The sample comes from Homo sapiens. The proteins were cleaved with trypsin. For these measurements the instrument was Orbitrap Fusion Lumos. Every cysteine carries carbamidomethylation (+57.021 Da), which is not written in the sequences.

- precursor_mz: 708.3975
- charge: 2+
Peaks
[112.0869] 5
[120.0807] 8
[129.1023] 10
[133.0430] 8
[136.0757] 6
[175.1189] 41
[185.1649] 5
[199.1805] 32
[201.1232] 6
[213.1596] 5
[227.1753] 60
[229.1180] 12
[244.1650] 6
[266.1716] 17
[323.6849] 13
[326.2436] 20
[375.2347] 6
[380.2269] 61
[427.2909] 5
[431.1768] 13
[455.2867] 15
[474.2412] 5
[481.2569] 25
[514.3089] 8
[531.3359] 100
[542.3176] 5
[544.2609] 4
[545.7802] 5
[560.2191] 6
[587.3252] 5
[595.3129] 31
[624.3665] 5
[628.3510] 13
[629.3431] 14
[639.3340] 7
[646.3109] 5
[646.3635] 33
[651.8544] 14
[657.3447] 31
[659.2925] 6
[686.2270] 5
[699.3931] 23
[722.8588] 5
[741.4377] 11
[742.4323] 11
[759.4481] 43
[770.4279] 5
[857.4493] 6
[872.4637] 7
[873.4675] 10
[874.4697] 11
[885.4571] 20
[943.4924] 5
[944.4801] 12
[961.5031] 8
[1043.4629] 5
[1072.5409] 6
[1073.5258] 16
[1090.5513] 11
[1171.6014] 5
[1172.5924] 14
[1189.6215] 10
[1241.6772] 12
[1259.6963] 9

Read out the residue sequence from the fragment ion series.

Precursor record: m/z 708.3975 | charge 2+ | neutral mass 1414.780 Da.

The y-ion series, read from the C-terminus, with a start of 19.018 (water plus a proton):
y1 175.1189: +156.1011 = R
y 531.3359: +356.2170 = a stretch that the mass alone does not identify
y 646.3635: +115.0276 = maybe D
y 759.4481: +113.0846 = L/I
y 874.4697: +115.0216 = D
y 961.5031: +87.0334 = S
y 1090.5513: +129.0482 = E
y 1189.6215: +99.0702 = V
Between the last y ion and the whole peptide (MH+): 226.17 = maybe L/I + L/I

b-ion ladder, read starting at the N-terminus, from a single proton (1.007):
b2 227.1753: +226.1680 = maybe L/I + L/I
b3 326.2436: +99.0683 = V
b4 455.2867: +129.0431 = E
b5 542.3176: +87.0309 = S
b6 657.3447: +115.0271 = D
b7 770.4279: +113.0832 = L/I
b8 885.4571: +115.0292 = maybe D
b 1241.6772: +356.2201 = a stretch that the mass alone does not identify
From the final b ion to the whole peptide (MH+ minus water): 156.10 = R

Putting the steps together: (226.1680 Da)VESDL(115.0292 Da)(356.2201 Da)R. This is not a full sequence. Mass does not tell L from I, so L stands for either.

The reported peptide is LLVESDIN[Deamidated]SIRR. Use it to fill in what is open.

226.1680 = LL (calculated 226.168)
115.0292 = N[Deamidated] (calculated 115.027)
356.2201 = SIR (calculated 356.217)
Peptide mass: 1414.778 Da (calculated).

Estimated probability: 0.99
Ions assigned:
imm. R-NH3	112.0869
y1	175.1189
internal LV-CO	185.1649
a2	199.1805
internal SI	201.1232
internal LV	213.1596
b2	227.1753
internal VE	229.1180
b3	326.2436
y6²⁺	380.2269
a4	427.2909
internal VESD	431.1768
b4	455.2867
y8²⁺	481.2569
y4-NH3	514.3089
y4	531.3359
b5	542.3176
y9²⁺	545.7802
y10²⁺	595.3129
y5-H2O	628.3510
y5-NH3	629.3431
b6-H2O	639.3340
y5	646.3635
y11²⁺	651.8544
b6	657.3447
p-H2O²⁺	699.3931
y6-H2O	741.4377
a7	742.4323
y6	759.4481
b7	770.4279
y7-NH3	857.4493
y7	874.4697
b8	885.4571
y8-H2O	943.4924
y8-NH3	944.4801
y8	961.5031
y9-H2O	1072.5409
y9-NH3	1073.5258
y9	1090.5513
y10-H2O	1171.6014
y10-NH3	1172.5924
y10	1189.6215
b11	1241.6772